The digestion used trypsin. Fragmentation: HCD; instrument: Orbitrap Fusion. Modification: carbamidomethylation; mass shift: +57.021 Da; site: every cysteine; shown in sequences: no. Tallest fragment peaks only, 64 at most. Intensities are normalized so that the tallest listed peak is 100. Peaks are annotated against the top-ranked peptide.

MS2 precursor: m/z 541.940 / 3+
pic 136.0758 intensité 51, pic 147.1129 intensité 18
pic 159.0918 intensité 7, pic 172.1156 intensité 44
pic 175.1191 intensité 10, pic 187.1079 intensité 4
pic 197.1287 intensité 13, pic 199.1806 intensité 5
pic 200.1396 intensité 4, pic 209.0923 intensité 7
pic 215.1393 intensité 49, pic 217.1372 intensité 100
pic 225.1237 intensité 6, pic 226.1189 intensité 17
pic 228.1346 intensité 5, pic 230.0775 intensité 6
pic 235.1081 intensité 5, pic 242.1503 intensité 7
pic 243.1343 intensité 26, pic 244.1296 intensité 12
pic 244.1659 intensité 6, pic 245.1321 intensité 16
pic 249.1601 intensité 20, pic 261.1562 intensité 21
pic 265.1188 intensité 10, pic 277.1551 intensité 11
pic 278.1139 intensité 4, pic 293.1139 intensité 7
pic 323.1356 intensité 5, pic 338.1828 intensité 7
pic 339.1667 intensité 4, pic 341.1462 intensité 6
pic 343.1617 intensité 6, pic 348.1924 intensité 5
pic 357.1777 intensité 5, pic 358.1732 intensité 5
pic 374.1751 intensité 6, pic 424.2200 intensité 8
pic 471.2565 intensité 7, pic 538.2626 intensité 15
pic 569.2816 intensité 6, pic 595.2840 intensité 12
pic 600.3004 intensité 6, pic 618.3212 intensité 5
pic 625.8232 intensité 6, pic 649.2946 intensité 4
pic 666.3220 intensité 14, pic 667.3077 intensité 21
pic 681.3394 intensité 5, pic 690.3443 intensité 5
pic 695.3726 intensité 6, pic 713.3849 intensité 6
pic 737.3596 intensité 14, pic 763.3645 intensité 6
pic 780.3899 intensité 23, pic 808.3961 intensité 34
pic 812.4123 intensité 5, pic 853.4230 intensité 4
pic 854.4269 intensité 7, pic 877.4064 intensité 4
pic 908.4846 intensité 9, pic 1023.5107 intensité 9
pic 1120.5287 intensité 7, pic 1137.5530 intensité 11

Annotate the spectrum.
136.0758 imm. Y
147.1129 y1
200.1396 internal-IN-CO
215.1393 internal-LE-CO
217.1372 a2
225.1237 internal-LE-H2O
228.1346 internal-IN
230.0775 internal-ND
243.1343 internal-LE
244.1296 y2-NH3
245.1321 b2
261.1562 y2
278.1139 internal-NY
339.1667 internal-EIN-H2O
343.1617 internal-IND
357.1777 internal-EIN
358.1732 internal-NDK
374.1751 b3
424.2200 y3
471.2565 internal-INDK
538.2626 y4
569.2816 y9^2
625.8232 y10^2
649.2946 y5-H2O
667.3077 y5
681.3394 y11-H2O^2
690.3443 y11^2
763.3645 y6-NH3
780.3899 y6
812.4123 p^2
908.4846 y7
1023.5107 y8
1120.5287 y9-NH3
1137.5530 y9

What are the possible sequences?
  MLEINDKIENYNK (confidence 99%)

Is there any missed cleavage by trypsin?
1 (after K7).

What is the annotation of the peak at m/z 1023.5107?
m/z 1023.5107: y8, the last 8 residues (DKIENYNK), charge 1+.